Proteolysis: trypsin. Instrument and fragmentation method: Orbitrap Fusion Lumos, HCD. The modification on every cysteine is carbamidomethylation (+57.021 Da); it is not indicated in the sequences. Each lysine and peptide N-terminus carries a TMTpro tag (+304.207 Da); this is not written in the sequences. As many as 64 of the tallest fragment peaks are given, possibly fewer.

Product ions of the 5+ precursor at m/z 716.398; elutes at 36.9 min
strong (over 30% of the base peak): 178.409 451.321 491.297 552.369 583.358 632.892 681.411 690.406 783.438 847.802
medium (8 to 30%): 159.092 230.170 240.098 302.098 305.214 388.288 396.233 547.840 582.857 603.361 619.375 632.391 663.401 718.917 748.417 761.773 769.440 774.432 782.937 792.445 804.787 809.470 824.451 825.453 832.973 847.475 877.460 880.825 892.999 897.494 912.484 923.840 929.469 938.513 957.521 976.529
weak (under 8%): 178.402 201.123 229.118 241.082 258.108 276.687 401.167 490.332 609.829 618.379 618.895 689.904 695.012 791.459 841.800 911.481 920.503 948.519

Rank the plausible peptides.
KEDIAVN[+0.9840]GEVEGKEEVEQETK (almost certain)

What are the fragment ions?
DI-CO internal at 201.123, DI internal at 229.118, EQ-H2O internal at 240.098, EQ internal at 258.108, y(2)²⁺ at 276.687, N[+0.9840]GE internal at 302.098, whole tag at 305.214, y(4)-H2O²⁺ at 396.233, VN[+0.9840]GE internal at 401.167, y(1) at 451.321, GK internal at 490.332, b(3)²⁺ at 491.297, b(4)²⁺ at 547.840, y(2) at 552.369, b(5)²⁺ at 583.358, EGK internal at 619.375, b(6)²⁺ at 632.892, y(3)-H2O at 663.401, y(3) at 681.411, b(7)²⁺ at 690.406, b(8)²⁺ at 718.917, EGKE internal at 748.417, b(13)³⁺ at 761.773, b(9)-H2O²⁺ at 774.432, b(9)²⁺ at 783.438, y(4)-H2O at 791.459, y(4)-NH3 at 792.445, b(14)³⁺ at 804.787, y(4) at 809.470, b(10)²⁺ at 832.973, b(15)³⁺ at 847.802, b(16)³⁺ at 880.825, y(10)²⁺ at 892.999, b(11)²⁺ at 897.494, y(5)-H2O at 920.503, b(17)³⁺ at 923.840, y(5) at 938.513, y(11)-H2O²⁺ at 948.519, y(11)²⁺ at 957.521

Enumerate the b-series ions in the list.
b3, b4, b5, b6, b7, b8, b9, b10, b11, b13, b14, b15, b16 and b17.

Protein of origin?
Neurofilament medium polypeptide (NEFM, P07197), residues 797 to 817.

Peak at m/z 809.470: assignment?
The m/z 809.470 peak is y(4), meaning the last 4 residues (QETK), charge 1+.